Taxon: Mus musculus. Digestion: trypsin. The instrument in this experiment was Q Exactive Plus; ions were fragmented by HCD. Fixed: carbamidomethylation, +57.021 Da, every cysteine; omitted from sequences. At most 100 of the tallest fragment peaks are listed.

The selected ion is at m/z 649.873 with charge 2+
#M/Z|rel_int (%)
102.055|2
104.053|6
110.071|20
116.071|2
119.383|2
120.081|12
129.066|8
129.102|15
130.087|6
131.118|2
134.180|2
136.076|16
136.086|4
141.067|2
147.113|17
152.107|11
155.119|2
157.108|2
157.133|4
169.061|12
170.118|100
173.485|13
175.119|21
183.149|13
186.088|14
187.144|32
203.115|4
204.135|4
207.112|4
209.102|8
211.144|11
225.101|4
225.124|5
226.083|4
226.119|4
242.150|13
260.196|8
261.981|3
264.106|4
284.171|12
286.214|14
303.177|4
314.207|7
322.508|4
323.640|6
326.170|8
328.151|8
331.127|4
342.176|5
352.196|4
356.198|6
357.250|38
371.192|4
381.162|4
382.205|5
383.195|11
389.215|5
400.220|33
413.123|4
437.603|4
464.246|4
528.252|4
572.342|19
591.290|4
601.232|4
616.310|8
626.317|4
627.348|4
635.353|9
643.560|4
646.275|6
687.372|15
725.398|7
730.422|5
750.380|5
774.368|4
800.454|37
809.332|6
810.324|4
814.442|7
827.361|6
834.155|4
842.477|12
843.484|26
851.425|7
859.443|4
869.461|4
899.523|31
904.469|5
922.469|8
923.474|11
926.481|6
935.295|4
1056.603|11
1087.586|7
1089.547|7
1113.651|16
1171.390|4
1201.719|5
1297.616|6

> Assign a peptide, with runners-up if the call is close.
GQK[hydroxyisobutyryl]VLDSGAPIK (prob. 90%)

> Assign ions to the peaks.
ion	m/z
y1-H2O	129.102
y1-NH3	130.087
y1	147.113
b2-NH3	169.061
b2	186.088
int GAP	226.119
y2	260.196
int DSGA	331.127
y3	357.250
b3-NH3	383.195
b3	400.220
y6	572.342
y7	687.372
y8	800.454
y9	899.523
y10	1113.651

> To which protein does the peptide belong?
ATP synthase F(1) complex catalytic subunit beta, mitochondrial (Atp5f1b, P56480), residues 122 to 133.

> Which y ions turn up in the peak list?
y1, y2, y3, y6, y7, y8, y9 and y10.

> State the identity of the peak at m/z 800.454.
The peak at m/z 800.454 comes from y8, that is, the last 8 residues (LDSGAPIK), charge 1+.